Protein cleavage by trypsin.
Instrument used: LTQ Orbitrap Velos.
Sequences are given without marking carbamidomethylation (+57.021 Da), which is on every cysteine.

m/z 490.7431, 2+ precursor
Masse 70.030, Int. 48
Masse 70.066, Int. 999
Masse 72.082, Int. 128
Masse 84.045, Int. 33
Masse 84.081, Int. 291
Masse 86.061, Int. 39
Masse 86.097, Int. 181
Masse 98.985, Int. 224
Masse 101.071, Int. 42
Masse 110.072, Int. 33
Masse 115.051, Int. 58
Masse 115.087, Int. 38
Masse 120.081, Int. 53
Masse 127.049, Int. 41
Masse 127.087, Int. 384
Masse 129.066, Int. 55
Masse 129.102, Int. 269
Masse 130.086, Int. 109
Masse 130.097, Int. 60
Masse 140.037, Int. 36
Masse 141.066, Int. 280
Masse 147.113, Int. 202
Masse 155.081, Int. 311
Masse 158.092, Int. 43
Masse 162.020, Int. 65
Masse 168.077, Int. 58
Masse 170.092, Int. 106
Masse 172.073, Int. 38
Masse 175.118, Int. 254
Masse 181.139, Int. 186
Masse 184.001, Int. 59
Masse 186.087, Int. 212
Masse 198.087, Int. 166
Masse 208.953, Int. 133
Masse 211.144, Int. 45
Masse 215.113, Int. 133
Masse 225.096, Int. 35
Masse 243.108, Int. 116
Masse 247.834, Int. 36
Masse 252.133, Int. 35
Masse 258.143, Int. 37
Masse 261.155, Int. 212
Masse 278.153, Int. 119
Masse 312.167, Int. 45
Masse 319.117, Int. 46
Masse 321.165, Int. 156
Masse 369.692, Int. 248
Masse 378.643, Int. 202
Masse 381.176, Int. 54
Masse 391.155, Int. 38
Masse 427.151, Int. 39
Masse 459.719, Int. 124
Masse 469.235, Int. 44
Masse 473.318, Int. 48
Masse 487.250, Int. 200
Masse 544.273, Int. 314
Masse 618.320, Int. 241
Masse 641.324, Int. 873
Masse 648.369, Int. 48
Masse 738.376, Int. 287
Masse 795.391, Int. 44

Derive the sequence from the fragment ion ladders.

The precursor ion (m/z 490.7431, charge 2+) has a neutral mass of 979.472 Da.

y series (read from the C-terminus; start 19.018, water plus a proton):
y1 147.113: +128.095 = K
y? 261.155: +114.042 = maybe N, or G + G
y? 487.250: +226.095 = a mass that would fit E + P
y? 544.273: +57.023 = G
y? 641.324: +97.051 = P
y? 738.376: +97.052 = P
y? 795.391: +57.015 = G
MH+ minus the last y ion: 185.09 = a mass that would fit A + N, or G + Q

b series, read from the N-terminus, beginning at a proton (1.007):
b? 115.051: +114.044 = maybe N, or G + G
b? 186.087: +71.036 = A
b? 243.108: +57.021 = G

That gives [114.044]AGPPG[226.095][114.042]K; these steps do not settle the rest.

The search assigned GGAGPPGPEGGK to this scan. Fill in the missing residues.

114.044: GG, 114.043 by calculation
226.095: PE, 226.095 by calculation
114.042: GG, 114.043 by calculation
Its calculated mass is 979.472 Da, and the precursor gives 979.472.

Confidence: 99%
Marked peaks: {"70.066": "immonium P", "84.045": "immonium E-H2O", "84.081": "immonium K-NH3", "101.071": "internal GA-CO", "115.051": "b2", "127.087": "internal GP-CO", "129.066": "internal GA", "129.102": "y1-H2O", "130.086": "y1-NH3", "147.113": "y1", "155.081": "internal GP", "158.092": "a3", "168.077": "b3-H2O", "186.087": "b3", "215.113": "a4", "225.096": "b4-H2O", "243.108": "b4", "252.133": "internal GPP", "261.155": "y3", "321.165": "y7++", "369.692": "y8++", "381.176": "internal PGPE", "469.235": "y5-H2O", "487.250": "y5", "544.273": "y6", "641.324": "y7", "738.376": "y8", "795.391": "y9"}